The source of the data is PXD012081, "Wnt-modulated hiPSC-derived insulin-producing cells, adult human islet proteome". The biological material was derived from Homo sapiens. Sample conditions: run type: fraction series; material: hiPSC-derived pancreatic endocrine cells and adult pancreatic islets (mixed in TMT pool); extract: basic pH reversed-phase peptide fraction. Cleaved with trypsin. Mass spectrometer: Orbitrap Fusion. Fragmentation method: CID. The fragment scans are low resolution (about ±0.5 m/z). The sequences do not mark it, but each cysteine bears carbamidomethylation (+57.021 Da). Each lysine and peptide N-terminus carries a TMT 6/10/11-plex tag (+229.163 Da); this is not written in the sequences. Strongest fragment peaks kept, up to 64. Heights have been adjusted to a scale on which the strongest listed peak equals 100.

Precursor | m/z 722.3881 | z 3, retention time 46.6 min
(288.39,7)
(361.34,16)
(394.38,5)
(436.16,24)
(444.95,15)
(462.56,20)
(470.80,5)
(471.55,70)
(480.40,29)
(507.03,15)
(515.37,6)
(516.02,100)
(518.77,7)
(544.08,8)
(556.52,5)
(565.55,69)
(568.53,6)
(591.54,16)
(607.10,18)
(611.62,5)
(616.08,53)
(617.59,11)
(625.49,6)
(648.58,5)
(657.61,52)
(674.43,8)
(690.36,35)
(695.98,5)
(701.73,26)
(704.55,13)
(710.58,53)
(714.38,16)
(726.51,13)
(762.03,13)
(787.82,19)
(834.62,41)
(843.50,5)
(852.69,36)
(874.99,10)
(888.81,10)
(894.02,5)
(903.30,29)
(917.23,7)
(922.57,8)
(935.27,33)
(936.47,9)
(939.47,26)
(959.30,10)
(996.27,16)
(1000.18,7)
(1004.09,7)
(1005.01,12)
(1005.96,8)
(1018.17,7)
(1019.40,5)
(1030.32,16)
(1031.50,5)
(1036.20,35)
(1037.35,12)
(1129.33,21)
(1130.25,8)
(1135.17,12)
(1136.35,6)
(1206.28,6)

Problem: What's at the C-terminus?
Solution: Arginine [R].

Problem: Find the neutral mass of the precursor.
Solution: Neutral mass = 3 × (m/z − 1.00728) = 2164.142 Da.

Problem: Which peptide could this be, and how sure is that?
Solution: ELKEQYSDAPEEIR (fairly confident)

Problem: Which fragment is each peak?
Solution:
y2	288.39
b5^2	544.08
y12^3	565.55
y6	714.38
b8^2	726.51
b9^2	762.03
b11^2	874.99
b12^2	939.47
b13^2	996.27

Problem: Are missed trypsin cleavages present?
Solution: The enzyme failed to cut after K3, giving a count of 1.

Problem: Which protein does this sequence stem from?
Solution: Neuroguidin (NGDN, Q8NEJ9), residues 208 to 221.

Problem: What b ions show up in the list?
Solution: b5, b8, b9, b11, b12 and b13.